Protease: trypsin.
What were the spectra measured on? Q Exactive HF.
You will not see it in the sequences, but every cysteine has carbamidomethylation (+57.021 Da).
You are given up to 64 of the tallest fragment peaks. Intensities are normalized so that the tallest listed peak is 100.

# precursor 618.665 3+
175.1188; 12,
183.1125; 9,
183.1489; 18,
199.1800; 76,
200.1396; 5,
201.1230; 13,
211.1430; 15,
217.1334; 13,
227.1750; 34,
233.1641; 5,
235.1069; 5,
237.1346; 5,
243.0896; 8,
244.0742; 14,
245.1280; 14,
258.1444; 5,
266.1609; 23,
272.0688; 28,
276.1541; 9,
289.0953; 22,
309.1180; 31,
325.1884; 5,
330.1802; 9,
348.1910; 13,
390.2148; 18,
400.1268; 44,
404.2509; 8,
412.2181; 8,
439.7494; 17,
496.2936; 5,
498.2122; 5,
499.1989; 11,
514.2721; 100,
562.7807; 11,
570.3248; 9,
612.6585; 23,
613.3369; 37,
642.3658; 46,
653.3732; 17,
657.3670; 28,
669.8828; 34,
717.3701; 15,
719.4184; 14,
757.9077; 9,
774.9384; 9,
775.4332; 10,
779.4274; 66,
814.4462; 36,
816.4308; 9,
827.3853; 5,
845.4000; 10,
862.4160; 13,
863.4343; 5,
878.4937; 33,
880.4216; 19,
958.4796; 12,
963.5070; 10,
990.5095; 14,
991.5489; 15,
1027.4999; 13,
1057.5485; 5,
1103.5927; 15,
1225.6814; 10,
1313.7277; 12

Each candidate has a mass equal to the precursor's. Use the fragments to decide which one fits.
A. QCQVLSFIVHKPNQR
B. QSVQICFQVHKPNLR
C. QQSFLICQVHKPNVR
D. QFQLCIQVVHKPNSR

A
How many b and y ions does each candidate match? 13 for A, 2 for B, 1 for C and 1 for D.

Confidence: 99%
Assignments: [(175.1188, "y1"), (183.1125, "internal LS-H2O"), (201.1230, "internal LS"), (235.1069, "internal SF"), (237.1346, "internal VH"), (266.1609, "internal HK"), (272.0688, "b2-NH3"), (289.0953, "b2"), (330.1802, "internal LSF-H2O"), (348.1910, "internal LSF"), (390.2148, "y6++"), (400.1268, "b3-NH3"), (439.7494, "y7++"), (496.2936, "y8++"), (498.2122, "b4-H2O"), (499.1989, "b4-NH3"), (514.2721, "y4"), (612.6585, "p-H2O+++"), (613.3369, "y10++"), (642.3658, "y5"), (669.8828, "y11++"), (719.4184, "y12++"), (774.9384, "y13-NH3++"), (775.4332, "y13-NH3++ isotope"), (779.4274, "y6"), (845.4000, "b7-H2O"), (878.4937, "y7"), (958.4796, "b8-H2O"), (1057.5485, "b9-H2O"), (1225.6814, "y10")]